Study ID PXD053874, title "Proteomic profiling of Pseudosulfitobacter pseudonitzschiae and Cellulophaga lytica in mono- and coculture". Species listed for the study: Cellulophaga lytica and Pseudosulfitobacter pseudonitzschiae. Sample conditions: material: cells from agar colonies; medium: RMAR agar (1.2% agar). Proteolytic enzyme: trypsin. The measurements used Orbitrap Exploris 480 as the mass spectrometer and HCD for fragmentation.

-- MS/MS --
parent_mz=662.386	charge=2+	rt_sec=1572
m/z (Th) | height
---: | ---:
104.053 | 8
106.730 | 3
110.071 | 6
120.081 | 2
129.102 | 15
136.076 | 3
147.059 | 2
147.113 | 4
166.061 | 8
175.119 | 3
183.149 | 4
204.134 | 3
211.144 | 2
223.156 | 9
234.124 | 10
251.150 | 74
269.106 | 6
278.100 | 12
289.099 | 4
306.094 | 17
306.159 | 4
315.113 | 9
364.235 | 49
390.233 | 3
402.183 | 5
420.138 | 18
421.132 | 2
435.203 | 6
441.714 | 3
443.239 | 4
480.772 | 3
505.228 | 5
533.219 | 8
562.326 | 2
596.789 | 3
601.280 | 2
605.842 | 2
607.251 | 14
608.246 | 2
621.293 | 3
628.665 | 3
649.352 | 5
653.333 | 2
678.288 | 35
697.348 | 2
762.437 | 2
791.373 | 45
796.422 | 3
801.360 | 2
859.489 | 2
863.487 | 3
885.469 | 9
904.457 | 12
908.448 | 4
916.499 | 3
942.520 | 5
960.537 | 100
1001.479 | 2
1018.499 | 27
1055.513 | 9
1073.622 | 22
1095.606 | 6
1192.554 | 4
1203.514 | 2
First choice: LHIPTISTAGSVK 0.99
Modifications: none | Calculated mass: 1322.7558 Da | Neutral mass: 1322.757 Da | Order taken from the database: P4-I6, S7-A9, G10-V12
Labelled peaks: {"y10": 960.537, "b2": 251.150, "b3": 364.235, "y11": 1073.622, "y1-H2O": 129.102, "a2": 223.156, "imm(H)": 110.071, "y10-H2O": 942.520, "y7": 649.352, "internal IP-CO": 183.149, "y1": 147.113, "y10++": 480.772, "y4": 390.233, "internal IP": 211.144, "y12++": 605.842}